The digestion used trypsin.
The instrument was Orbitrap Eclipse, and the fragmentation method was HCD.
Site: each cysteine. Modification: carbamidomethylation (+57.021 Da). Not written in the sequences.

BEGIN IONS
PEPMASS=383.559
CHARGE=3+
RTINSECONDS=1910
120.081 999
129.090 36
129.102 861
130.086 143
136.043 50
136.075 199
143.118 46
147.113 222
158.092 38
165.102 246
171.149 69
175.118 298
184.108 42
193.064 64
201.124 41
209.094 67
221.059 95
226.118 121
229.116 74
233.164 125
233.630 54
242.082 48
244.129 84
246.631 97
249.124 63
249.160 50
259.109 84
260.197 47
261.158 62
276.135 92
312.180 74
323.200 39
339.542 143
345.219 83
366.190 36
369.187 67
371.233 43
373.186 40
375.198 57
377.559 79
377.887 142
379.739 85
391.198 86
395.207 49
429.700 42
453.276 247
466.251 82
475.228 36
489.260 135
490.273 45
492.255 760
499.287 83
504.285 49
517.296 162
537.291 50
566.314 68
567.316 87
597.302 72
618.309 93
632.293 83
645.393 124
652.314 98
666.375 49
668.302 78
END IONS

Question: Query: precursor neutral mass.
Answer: By the relation M = (m/z − 1.00728) × 3, M is 1147.655 Da.

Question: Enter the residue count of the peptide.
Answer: A total of 9 residues.

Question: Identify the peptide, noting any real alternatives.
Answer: DKFLKEQIK 99%

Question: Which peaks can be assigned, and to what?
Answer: 120.081 (immonium F), 129.102 (y1-H2O), 453.276 (y7 2+), 147.113 (y1), 517.296 (y4), 130.086 (y1-NH3), 377.887 (precursor-NH3 3+), 645.393 (y5), 226.118 (b2-H2O), 391.198 (b3), 379.739 (y6 2+), 244.129 (b2), 345.219 (y8 3+), 499.287 (y4-H2O), 377.559 (precursor-H2O 3+), 504.285 (b4), 260.197 (y2), 371.233 (y3-NH3), 373.186 (b3-H2O), 323.200 (y5 2+)